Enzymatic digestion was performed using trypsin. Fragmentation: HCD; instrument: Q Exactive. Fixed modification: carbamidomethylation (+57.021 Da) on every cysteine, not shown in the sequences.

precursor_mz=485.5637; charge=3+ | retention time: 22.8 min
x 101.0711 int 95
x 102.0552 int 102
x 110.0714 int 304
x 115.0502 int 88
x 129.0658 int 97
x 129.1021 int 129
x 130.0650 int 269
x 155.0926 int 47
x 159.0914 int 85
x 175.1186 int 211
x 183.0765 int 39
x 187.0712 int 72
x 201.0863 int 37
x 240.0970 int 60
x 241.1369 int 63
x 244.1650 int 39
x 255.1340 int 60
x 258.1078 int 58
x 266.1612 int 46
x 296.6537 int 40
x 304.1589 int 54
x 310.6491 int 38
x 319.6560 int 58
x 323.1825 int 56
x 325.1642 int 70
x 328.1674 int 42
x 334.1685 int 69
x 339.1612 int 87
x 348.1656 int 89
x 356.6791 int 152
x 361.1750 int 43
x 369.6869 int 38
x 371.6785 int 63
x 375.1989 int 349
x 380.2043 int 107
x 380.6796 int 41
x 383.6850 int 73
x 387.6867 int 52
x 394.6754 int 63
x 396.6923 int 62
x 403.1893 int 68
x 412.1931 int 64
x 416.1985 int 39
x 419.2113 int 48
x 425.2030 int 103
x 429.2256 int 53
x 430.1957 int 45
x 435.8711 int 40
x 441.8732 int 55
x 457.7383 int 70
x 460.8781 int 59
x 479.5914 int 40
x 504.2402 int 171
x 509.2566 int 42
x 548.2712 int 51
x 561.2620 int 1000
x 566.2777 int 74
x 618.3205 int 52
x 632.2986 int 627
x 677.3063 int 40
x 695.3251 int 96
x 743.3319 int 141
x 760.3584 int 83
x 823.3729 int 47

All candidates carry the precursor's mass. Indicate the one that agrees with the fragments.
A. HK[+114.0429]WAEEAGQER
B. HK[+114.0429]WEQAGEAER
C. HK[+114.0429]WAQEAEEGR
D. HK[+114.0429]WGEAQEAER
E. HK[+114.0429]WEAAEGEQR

Option B.

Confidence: 0.99
Fragment ions:
175.1186 → y1
304.1589 → y2
375.1989 → y3
504.2402 → y4
561.2620 → y5
632.2986 → y6
760.3584 → y7
380.6796 → y7^2
380.2043 → b2
566.2777 → b3
695.3251 → b4
348.1656 → b4^2
823.3729 → b5
412.1931 → b5^2
743.3319 → y7-17
371.6785 → y7-18^2
548.2712 → b3-18
677.3063 → b4-18
339.1612 → b4-18^2
403.1893 → b5-18^2
129.0658 → internal AG
183.0765 → internal EA-18
187.0712 → internal GE
201.0863 → internal EA
240.0970 → internal EQ-18
258.1078 → internal EQ
429.2256 → internal K[+114.0429]W
101.0711 → imm(Q)
102.0552 → imm(E)
110.0714 → imm(H)
159.0914 → imm(W)